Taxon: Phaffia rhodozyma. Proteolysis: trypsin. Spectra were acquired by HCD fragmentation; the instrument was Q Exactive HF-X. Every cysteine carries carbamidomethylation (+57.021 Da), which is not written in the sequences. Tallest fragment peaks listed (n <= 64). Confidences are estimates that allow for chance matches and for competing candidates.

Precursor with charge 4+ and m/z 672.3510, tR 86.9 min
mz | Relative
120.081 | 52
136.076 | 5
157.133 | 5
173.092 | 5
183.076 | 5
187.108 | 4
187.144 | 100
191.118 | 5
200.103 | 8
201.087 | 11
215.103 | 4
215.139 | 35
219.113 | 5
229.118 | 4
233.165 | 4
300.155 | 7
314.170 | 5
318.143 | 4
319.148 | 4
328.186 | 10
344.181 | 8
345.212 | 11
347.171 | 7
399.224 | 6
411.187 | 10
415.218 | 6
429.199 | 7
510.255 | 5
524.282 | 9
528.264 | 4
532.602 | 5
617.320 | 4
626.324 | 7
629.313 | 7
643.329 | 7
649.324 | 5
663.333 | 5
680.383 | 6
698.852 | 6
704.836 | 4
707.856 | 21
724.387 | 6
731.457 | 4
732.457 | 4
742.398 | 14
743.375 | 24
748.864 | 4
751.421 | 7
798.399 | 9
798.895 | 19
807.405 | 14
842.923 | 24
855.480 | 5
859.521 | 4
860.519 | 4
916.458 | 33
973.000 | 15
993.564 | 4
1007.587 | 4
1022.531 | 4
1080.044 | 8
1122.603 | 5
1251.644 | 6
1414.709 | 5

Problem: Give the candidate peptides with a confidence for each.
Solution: TLEAIDVIFAQAYEEK(gg)ARPTHVA
Confidence in the match: 99%
Competing matches: none close

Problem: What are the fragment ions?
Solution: 120.081 Imm-F; 136.076 Imm-Y; 173.092 internal EA-CO; 183.076 internal EA-H2O; 187.108 internal DV-CO; 187.144 a2; 191.118 internal FA-CO; 200.103 internal AQ; 201.087 internal EA; 215.103 internal DV; 215.139 b2; 219.113 internal FA; 229.118 internal ID; 300.155 internal AID; 314.170 internal LEA; 328.186 internal IDV; 344.181 b3; 347.171 internal FAQ; 399.224 internal AIDV; 415.218 b4; 429.199 internal EAID; 524.282 y5; 617.320 y10-H2O++; 626.324 y10++; 643.329 b6; 680.383 y6; 698.852 y11-H2O++; 707.856 y11++; 724.387 b7-H2O; 742.398 b7; 743.375 y12++; 751.421 y7; 798.399 y13-H2O++; 798.895 y13-NH3++; 807.405 y13++; 842.923 y14++; 855.480 b8; 916.458 y15++; 973.000 y16++; 993.564 y8; 1022.531 y17++; 1080.044 y18++; 1122.603 y9; 1251.644 y10; 1414.709 y11

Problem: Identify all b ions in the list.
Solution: b2, b3, b4, b6, b7 and b8.

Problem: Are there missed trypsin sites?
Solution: No, none.

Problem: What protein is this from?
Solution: Hexose carrier protein (A0A0F7SP73), residues 497 to 519.

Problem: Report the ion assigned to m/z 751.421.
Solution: At m/z 751.421 the ion is y7, which denotes the last 7 residues (ARPTHVA), charge 1+.